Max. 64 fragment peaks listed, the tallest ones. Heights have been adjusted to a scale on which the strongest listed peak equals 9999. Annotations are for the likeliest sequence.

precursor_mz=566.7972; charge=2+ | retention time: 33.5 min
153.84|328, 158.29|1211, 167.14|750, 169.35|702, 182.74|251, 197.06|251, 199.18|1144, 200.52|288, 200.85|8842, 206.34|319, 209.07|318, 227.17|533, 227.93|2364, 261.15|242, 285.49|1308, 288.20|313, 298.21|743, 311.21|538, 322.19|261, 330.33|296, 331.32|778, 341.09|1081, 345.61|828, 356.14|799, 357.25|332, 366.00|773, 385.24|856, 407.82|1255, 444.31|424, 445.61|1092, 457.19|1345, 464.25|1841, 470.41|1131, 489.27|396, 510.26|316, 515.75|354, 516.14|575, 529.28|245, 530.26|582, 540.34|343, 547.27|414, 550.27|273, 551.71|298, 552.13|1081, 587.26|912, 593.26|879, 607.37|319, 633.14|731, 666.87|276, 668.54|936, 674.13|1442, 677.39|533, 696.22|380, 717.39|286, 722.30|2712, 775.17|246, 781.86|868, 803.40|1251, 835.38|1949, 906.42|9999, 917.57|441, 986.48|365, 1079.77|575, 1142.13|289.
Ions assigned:
  593.26 y5
  722.30 y6 +E
  835.38 y7 +L
  906.42 y8 +A
  227.17 b2 +LI
  298.21 b3 +A
  540.34 b5 +LE
  986.48 b9
  199.18 a2
Leading candidate: LIALEQ[Deamidated]DMAK (fairly confident)
PTMs: deamidation on Q6
Theoretical neutral mass: 1131.5846 Da
Intensity explained: 29%
Bond coverage: 5 of 9
Precursor neutral mass: 1131.580 Da

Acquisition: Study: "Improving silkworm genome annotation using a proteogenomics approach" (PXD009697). The sample derives from Bombyx mori. Proteogenomic reannotation of the silkworm genome using about 9.8 million mass spectra pooled from earlier proteomics analyses of many silkworm tissues (silk glands, gonads, head, brain, endocrine glands, hemolymph, fat body, embryo) of domestic silkworm and posterior silk gland of wild silkworm. Spectra were searched to find new genes, splice variants and corrected gene models. Protein cleavage by trypsin. Acquisition instrument: LTQ Orbitrap.